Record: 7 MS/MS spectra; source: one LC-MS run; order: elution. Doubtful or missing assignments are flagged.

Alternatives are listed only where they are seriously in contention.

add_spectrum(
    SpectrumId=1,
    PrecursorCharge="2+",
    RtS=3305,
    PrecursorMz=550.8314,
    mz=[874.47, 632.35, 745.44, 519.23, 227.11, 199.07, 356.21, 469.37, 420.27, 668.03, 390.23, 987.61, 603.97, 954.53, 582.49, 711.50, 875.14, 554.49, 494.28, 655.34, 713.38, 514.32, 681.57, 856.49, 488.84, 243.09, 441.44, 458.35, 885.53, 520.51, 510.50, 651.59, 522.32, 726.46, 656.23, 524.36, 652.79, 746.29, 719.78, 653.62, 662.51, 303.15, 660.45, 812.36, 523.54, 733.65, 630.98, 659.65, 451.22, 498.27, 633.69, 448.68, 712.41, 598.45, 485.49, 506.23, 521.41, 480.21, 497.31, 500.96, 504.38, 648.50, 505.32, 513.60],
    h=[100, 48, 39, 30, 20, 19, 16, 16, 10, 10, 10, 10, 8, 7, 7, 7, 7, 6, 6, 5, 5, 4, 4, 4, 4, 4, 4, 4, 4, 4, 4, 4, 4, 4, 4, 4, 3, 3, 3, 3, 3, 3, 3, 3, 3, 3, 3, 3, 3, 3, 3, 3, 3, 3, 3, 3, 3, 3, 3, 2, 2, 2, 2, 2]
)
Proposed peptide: LLEILSK[Formyl]EK (moderate, 75%); or LLEILS[Formyl]KEK (very weak, 10%); or something else (very weak, 15%)
Labelled peaks for the leading candidate:
199.07 a2
227.11 b2
356.21 b3
451.22 b4-18
469.37 b4
494.28 y8^2
519.23 y4
582.49 b5
632.35 y5
745.44 y6
746.29 y6 13C
856.49 y7-18
874.47 y7
954.53 b8
987.61 y8

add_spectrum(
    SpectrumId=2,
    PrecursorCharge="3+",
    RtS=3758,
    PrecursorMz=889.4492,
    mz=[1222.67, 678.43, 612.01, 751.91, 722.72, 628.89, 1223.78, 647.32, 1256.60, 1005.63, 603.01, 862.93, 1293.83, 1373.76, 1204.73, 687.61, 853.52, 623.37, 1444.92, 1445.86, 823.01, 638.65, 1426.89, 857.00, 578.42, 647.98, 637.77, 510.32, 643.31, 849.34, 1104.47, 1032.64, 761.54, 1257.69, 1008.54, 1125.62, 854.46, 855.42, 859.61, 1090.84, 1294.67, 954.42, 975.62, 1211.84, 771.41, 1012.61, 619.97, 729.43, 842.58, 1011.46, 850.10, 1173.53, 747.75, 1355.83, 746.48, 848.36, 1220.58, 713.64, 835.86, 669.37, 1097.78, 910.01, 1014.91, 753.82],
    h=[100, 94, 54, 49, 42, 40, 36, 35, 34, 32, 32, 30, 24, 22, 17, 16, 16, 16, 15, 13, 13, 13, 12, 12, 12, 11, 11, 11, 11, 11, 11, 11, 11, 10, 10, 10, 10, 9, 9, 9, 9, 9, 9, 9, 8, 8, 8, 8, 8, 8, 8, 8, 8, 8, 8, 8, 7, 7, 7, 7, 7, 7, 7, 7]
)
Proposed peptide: ILTDSTLDESPTVAPNGTMVIYATR via the M+1 peak (moderate, 80%); or ILTDSTLDESPTVAPN[Deamidated]GTMVIYATR (very weak, 15%)
Labelled peaks for the leading candidate:
510.32 y4
612.01 y11^2
623.37 y5
647.32 y12^2
713.64 b14-18^2
722.72 b14^2
747.75 y14^2
853.52 y7
854.46 y7 13C
859.61 b8
954.42 y8
1011.46 y9
1125.62 y10
1204.73 y11-18
1220.58 y23^2
1222.67 y11
1223.78 y11 13C
1293.83 y12
1294.67 y12 13C

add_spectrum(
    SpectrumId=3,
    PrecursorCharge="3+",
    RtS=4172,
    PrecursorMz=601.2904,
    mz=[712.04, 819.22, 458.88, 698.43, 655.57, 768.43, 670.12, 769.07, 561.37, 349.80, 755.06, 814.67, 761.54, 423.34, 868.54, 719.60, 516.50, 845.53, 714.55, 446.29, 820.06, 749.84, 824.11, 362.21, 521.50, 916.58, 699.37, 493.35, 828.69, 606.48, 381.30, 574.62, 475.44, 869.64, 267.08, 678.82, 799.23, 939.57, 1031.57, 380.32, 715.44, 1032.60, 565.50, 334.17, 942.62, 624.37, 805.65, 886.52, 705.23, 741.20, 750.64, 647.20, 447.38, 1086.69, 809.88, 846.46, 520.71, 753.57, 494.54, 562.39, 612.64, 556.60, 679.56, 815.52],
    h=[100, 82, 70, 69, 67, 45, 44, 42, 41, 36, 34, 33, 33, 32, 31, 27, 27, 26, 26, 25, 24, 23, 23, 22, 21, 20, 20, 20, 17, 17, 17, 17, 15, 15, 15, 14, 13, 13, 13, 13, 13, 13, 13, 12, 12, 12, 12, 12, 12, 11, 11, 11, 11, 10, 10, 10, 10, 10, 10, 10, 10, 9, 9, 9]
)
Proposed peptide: [Formyl]-HTLLMFDAFHDVAEK (moderate, 70%); or HT[Formyl]LLMFDAFHDVAEK (very weak, 10%); or something else (very weak, 20%)
Labelled peaks for the leading candidate:
267.08 b2
349.80 y6^2
362.21 b3-18
380.32 b3
423.34 y7^2
446.29 y4
458.88 y8^2
493.35 b4
516.50 y9^2
561.37 y5
562.39 y5 13C
624.37 b5
655.57 y11^2
670.12 b11-18^2
678.82 b11^2
698.43 y6
699.37 y6 13C
712.04 y12^2
719.60 b12-18^2
755.06 b13-18^2
768.43 y13^2
819.22 y14^2
828.69 b14^2
845.53 y7
846.46 y7 13C
886.52 b7
916.58 y8
1031.57 y9

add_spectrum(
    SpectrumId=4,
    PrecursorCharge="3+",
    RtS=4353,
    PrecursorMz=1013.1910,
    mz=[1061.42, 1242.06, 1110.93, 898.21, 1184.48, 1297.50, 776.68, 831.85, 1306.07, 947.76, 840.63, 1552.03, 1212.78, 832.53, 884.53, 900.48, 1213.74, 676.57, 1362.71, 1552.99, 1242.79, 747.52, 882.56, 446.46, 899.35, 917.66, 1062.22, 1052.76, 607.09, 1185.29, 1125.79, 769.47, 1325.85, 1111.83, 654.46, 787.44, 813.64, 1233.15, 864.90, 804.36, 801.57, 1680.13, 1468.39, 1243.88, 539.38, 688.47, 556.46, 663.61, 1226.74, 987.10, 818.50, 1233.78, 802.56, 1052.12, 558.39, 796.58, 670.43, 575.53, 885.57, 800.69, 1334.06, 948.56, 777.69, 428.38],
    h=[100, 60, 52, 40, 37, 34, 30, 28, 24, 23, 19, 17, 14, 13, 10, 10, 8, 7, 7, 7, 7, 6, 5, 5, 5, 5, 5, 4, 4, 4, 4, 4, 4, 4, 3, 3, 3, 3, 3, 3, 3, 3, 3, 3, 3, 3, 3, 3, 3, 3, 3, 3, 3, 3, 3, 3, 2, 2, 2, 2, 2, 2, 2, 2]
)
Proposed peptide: none found

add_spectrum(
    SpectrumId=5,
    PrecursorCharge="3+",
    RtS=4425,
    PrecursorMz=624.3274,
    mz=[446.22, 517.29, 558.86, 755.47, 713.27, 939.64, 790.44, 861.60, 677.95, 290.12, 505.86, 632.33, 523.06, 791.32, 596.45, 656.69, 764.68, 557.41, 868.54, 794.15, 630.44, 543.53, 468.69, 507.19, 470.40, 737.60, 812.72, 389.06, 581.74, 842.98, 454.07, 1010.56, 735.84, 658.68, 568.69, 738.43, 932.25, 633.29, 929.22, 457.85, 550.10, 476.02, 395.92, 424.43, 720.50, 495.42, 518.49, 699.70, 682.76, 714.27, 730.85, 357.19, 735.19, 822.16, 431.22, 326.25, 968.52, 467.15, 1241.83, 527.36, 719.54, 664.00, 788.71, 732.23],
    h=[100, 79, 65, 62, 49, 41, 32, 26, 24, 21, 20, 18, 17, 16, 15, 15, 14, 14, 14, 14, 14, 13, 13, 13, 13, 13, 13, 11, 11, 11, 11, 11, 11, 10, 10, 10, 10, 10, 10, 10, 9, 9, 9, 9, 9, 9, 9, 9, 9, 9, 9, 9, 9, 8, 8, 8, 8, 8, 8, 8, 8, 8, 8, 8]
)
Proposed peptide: GEVNE[Methyl]LVLAAAC[Carbamidomethyl]IAGVDR (weak, 60%); or GE[Methyl]VNELVLAAAC[Carbamidomethyl]IAGVDR (very weak, 25%); or something else (very weak, 15%)
Labelled peaks for the leading candidate:
290.12 y2
395.92 y7^2
446.22 y4
467.15 y9^2
470.40 b9^2
505.86 b10^2
517.29 y5
558.86 y11^2
630.44 y6
677.95 b13^2
713.27 b14^2
755.47 b7
790.44 y7
791.32 y7 13C
842.98 y16^2
861.60 y8
868.54 b8
939.64 b9
1010.56 b10
1241.83 b12

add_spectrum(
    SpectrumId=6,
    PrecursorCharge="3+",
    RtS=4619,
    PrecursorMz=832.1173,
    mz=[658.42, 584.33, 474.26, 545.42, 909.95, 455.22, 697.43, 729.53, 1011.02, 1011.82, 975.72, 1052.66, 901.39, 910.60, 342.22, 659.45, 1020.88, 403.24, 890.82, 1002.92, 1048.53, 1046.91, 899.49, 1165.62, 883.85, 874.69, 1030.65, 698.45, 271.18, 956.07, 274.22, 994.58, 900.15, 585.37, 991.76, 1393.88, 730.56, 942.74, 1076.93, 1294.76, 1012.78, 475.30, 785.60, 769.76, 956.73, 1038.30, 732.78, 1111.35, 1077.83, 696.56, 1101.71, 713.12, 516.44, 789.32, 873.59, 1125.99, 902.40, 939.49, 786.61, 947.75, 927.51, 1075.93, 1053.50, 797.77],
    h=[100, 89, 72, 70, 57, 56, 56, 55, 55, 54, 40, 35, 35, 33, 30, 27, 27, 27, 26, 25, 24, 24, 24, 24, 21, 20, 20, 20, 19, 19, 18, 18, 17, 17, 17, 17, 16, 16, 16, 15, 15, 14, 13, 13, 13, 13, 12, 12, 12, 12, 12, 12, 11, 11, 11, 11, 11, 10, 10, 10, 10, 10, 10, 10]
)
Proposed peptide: [Formyl]-IEALELQNLLEVAEATAIAAEVR (strong, 90%)
Labelled peaks:
271.18 b2
274.22 y2
342.22 b3
403.24 y3
455.22 b4
474.26 y4
475.30 y4 13C
545.42 y5
584.33 b5
585.37 b5 13C
658.42 y6
659.45 y6 13C
697.43 b6 or b12^2
729.53 y7
730.56 y7 13C
732.78 b13^2
797.77 b14^2
874.69 b16-18^2
899.49 y17^2
901.39 y9
902.40 y9 13C
909.95 b17-18^2
939.49 b8
956.07 y18^2
975.72 b18^2
1011.02 b19^2
1020.88 y19^2
1030.65 y10
1046.91 b20^2
1052.66 b9
1053.50 b9 13C
1101.71 y11
1111.35 b21^2
1165.62 b10
1294.76 b11
1393.88 b12

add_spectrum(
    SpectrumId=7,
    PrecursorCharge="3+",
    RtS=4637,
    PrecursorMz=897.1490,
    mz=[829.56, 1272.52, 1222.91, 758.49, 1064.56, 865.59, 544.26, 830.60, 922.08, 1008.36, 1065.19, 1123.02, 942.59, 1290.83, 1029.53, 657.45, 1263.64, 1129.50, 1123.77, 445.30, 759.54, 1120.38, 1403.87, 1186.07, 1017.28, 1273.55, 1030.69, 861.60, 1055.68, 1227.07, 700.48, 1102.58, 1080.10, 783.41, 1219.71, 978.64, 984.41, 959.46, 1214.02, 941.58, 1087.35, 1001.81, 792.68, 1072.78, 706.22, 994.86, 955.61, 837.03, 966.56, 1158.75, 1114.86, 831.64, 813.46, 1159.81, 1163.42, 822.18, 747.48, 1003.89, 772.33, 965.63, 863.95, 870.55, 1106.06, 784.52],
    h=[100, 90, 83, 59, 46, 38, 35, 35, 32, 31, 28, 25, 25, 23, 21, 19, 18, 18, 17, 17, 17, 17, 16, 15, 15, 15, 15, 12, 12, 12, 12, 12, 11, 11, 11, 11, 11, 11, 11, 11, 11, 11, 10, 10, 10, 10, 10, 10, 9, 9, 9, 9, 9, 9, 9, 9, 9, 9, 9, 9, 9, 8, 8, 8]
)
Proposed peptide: AFTLN[Deamidated]SNEVLEALQESLATIVQAVK (weak, 55%); or AFTLNSN[Deamidated]EVLEALQESLATIVQAVK (weak, 40%)
Labelled peaks for the leading candidate:
445.30 y4
544.26 y5
657.45 y6
700.48 y13^2
758.49 y7
759.54 y7 13C
829.56 y8
830.60 y8 13C
865.59 b16-18^2
922.08 b17-18^2
942.59 y9
959.46 b9-18
966.56 b18^2
1008.36 b19-18^2
1017.28 b19^2
1029.53 y10
1030.69 y10 13C
1064.56 b20-18^2
1123.02 b21^2
1158.75 y11
1219.71 b11
1222.91 b23^2
1272.52 b24^2
1403.87 b13

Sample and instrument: The proteins had been digested by trypsin. Low-resolution MS/MS; allow 0.5 m/z on fragment masses.